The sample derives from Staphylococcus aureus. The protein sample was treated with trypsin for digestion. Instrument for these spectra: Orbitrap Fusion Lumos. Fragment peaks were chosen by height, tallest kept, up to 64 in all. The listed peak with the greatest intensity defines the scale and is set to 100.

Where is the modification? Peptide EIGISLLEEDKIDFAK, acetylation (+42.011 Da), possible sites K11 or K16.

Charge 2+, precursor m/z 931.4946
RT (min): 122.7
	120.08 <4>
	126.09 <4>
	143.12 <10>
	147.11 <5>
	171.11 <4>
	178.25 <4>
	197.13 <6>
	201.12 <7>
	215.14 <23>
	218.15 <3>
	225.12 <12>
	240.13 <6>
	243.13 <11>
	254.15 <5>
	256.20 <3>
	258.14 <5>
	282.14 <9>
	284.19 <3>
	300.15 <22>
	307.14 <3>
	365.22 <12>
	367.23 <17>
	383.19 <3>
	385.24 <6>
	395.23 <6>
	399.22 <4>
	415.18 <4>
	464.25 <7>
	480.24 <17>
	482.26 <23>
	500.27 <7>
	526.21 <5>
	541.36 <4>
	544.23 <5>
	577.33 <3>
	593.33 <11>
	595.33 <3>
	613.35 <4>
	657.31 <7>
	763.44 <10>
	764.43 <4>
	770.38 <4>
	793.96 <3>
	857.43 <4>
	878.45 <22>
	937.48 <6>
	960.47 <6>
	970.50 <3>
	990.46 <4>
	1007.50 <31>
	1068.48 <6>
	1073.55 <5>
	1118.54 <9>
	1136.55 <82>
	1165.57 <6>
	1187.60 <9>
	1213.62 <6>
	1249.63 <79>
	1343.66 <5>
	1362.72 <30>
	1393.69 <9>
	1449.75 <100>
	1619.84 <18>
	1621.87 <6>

It is on K11, making the peptide EIGISLLEEDK[Acetyl]IDFAK. y3+ at 365.22, y4+ at 480.24 and y5+ at 593.33: consistent with K11, not with K16.

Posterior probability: 90%
Annotation: 120.08 = imm(F) | 126.09 = imm(K(ac)-NH3) | 143.12 = imm(K(ac)) | 147.11 = y1+ | 171.11 = internal-IG | 201.12 = y2-NH3+ | 215.14 = a2+ | 218.15 = y2+ | 225.12 = b2-H2O+ | 240.13 = internal-GIS-H2O | 243.13 = b2+ | 256.20 = internal-K[Acetyl]I-CO | 258.14 = internal-GIS | 282.14 = b3-H2O+ | 284.19 = internal-K[Acetyl]I | 300.15 = b3+ | 365.22 = y3+ | 395.23 = b4-H2O+ | 399.22 = internal-DK[Acetyl]I | 415.18 = internal-EDK[Acetyl] | 480.24 = y4+ | 482.26 = b5-H2O+ | 500.27 = b5+ | 544.23 = internal-EEDK[Acetyl] | 593.33 = y5+ | 613.35 = b6+ | 763.44 = y6+ | 878.45 = y7+ | 1007.50 = y8+ | 1118.54 = y9-H2O+ | 1136.55 = y9+ | 1249.63 = y10+ | 1362.72 = y11+ | 1449.75 = y12+ | 1619.84 = y14+